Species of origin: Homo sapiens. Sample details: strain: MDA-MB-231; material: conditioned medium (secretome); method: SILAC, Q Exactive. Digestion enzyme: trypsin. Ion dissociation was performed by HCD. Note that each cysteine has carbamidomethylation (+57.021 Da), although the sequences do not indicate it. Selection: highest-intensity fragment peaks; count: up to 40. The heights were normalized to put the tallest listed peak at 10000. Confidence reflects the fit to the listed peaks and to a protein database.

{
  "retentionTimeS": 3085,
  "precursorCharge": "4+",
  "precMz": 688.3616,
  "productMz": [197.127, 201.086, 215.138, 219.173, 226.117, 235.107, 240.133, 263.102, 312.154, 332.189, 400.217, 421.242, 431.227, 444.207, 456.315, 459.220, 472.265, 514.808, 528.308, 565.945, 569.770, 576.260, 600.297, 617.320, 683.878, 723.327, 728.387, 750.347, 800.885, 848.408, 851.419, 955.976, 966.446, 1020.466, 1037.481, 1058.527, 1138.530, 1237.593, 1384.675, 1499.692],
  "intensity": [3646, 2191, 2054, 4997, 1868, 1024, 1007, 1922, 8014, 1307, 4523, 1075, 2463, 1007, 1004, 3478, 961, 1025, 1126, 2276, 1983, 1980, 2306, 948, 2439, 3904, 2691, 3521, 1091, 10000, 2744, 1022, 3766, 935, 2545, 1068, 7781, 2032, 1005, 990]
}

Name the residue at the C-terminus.
Lysine (K)

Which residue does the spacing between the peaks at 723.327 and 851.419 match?
A gap of 128.092 fits lysine (K), residue mass 128.095.

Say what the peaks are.
* 332.189 = y3
* 576.260 = y5
* 723.327 = y6
* 851.419 = y7
* 966.446 = y8
* 1037.481 = y9
* 1138.530 = y10
* 569.770 = y10^2
* 1237.593 = y11
* 1384.675 = y12
* 1499.692 = y13
* 750.347 = y13^2
* 848.408 = y15^2
* 565.945 = y15^3
* 201.086 = b2
* 444.207 = b4
* 600.297 = b6
* 728.387 = b7
* 421.242 = b8^2
* 528.308 = b10^2
* 683.878 = b13^2
* 1020.466 = y9-17
* 312.154 = b3-17
* 197.127 = int PV
* 215.138 = int IT
* 235.107 = int DF-28
* 263.102 = int DF
* 400.217 = int KN(deam)GV
* 456.315 = int KITL
* 459.220 = int PVDF

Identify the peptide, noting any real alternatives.
AEKN(deam)GVKITLPVDFVTADKFDENAK
P(correct): 0.99

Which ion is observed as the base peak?
The peak at m/z 848.408 is y15^2: the last 15 residues (PVDFVTADKFDENAK), charge 2+.

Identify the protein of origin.
Phosphoglycerate kinase 1 (PGK1, P00558), residues 273 to 297.